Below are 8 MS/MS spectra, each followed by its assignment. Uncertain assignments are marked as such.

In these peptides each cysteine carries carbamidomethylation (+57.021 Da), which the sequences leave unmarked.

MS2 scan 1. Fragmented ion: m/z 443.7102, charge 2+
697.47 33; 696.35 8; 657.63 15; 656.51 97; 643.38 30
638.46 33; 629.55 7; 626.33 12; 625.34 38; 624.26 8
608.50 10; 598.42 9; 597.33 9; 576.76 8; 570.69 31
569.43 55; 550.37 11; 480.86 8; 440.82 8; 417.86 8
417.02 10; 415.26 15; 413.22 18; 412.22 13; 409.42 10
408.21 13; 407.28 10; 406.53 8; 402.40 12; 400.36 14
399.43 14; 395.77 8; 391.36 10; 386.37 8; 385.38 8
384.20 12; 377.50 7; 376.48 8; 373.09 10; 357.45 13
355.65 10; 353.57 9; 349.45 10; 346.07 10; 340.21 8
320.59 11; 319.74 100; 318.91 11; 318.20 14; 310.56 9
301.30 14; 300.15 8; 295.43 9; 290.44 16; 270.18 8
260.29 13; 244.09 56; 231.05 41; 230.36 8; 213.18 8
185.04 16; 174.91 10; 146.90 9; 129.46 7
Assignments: 656.51: y(6), 569.43: y(5), 231.05: b(2), 318.20: b(3), 213.18: b(2)-H2O
Best hit: MVSAT[+79.9663]AVK, very likely, 95%
Precursor mass error: +3.1 ppm; Explained intensity: 20%

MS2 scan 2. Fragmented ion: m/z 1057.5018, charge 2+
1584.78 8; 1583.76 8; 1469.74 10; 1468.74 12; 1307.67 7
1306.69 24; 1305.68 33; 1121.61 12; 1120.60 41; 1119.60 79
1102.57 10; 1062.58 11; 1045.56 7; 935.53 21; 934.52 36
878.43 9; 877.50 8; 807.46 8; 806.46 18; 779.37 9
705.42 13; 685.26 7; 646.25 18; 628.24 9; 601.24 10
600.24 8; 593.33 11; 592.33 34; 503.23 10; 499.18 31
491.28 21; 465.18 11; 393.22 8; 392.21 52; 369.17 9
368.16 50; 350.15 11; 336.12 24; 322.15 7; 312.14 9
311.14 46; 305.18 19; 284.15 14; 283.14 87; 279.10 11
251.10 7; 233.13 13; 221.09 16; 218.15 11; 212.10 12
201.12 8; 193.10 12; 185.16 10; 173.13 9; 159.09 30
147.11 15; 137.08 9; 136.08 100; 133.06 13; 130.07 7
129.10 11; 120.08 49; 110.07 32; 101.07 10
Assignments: no ion series assigned
Best hit: none found

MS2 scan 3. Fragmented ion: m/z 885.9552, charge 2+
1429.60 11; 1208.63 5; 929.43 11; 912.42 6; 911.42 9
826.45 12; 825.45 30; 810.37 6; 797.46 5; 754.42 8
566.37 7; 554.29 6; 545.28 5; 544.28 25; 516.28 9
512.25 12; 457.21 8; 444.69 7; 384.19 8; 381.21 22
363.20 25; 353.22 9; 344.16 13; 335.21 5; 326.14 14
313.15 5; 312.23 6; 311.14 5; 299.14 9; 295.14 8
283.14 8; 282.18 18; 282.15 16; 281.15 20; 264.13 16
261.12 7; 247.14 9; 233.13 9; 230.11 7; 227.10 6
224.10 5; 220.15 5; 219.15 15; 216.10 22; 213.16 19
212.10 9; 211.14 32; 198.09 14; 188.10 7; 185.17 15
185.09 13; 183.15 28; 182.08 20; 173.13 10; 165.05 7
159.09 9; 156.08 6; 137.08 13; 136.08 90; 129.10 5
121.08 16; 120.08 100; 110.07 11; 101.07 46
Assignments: no ion series assigned
Best hit: no reliable match

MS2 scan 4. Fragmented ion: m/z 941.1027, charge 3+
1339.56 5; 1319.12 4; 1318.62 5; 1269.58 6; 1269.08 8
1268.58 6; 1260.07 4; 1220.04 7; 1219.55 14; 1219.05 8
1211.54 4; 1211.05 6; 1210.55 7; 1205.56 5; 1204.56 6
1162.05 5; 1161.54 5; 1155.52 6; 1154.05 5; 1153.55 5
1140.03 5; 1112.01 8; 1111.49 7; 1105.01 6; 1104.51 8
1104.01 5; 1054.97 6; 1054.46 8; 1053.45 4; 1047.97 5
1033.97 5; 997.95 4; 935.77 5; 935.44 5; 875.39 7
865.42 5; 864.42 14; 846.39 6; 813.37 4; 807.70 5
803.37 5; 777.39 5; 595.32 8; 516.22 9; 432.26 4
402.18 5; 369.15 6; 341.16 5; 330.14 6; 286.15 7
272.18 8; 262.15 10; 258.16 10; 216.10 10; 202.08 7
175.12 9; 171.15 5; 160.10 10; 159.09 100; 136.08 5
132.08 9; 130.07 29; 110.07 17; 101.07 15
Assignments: no ion series assigned
Best hit: unknown

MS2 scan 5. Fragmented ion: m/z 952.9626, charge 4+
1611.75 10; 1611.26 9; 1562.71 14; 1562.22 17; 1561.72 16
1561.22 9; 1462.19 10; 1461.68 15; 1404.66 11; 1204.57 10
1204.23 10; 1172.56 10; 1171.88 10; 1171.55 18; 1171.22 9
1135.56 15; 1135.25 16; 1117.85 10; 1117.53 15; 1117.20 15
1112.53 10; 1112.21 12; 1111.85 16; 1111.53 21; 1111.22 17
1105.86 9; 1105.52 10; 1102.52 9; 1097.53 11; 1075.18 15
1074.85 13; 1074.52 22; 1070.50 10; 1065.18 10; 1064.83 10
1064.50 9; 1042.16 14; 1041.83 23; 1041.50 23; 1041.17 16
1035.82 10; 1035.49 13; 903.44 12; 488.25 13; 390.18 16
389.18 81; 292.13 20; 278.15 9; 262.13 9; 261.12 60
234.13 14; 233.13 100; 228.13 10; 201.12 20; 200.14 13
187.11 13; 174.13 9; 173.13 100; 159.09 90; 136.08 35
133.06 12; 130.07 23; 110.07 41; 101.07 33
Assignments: no ion series assigned
Best hit: none found

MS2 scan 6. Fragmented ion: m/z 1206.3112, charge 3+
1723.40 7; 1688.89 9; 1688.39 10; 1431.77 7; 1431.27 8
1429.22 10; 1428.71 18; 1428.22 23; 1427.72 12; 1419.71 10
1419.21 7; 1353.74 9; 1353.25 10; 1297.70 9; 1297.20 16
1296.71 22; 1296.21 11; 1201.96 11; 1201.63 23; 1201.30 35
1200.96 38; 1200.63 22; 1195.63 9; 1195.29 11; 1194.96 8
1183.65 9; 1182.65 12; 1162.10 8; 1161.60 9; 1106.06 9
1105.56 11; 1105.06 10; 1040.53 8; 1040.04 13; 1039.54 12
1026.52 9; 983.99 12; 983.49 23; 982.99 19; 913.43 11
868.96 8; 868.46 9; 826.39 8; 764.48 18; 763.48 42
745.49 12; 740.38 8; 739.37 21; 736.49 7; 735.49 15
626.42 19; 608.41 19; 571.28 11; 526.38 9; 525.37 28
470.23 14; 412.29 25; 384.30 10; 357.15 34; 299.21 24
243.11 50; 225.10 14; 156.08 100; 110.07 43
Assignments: no ion series assigned
Best hit: unidentified

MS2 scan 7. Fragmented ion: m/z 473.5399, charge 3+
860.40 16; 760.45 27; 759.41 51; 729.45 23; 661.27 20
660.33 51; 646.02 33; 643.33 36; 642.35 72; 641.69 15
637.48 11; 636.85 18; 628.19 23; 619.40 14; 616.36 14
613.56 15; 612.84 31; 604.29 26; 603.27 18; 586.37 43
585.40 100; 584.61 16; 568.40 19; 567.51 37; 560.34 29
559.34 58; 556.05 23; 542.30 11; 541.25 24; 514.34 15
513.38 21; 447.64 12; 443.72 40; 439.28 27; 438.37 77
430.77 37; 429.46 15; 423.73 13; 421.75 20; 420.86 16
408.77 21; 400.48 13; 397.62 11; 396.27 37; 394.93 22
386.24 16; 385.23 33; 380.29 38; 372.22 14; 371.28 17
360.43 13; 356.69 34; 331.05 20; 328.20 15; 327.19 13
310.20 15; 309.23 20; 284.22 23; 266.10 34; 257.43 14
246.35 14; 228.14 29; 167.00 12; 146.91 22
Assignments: no ion series assigned
Best hit: no confident match

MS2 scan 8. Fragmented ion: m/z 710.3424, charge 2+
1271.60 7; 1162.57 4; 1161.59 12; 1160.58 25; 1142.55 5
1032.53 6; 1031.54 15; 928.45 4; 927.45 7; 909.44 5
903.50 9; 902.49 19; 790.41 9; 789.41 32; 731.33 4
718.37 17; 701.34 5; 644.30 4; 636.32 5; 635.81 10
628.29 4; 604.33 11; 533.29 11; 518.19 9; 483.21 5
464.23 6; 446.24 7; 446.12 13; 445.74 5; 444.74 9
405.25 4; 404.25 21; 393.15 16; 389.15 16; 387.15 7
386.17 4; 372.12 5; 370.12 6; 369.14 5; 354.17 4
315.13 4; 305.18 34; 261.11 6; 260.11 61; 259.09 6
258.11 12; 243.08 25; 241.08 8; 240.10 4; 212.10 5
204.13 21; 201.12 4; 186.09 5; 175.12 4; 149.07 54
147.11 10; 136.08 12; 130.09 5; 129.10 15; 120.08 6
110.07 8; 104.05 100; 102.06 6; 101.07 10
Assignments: no ion series assigned
Best hit: no confident match

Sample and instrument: Source organism: Oryza sativa. The study asks how the rice NAC transcription factor ONAC023 is moved into the nucleus under drought and heat stress. Anti-FLAG immunoprecipitation followed by mass spectrometry was done on seedlings of a line overexpressing FLAG-tagged ONAC023 and on wild-type seedlings, after drought or heat stress, in two repeats, to find interacting proteins. The measurements were made on LTQ Orbitrap Velos. Low-resolution MS/MS; allow 0.5 m/z on fragment masses.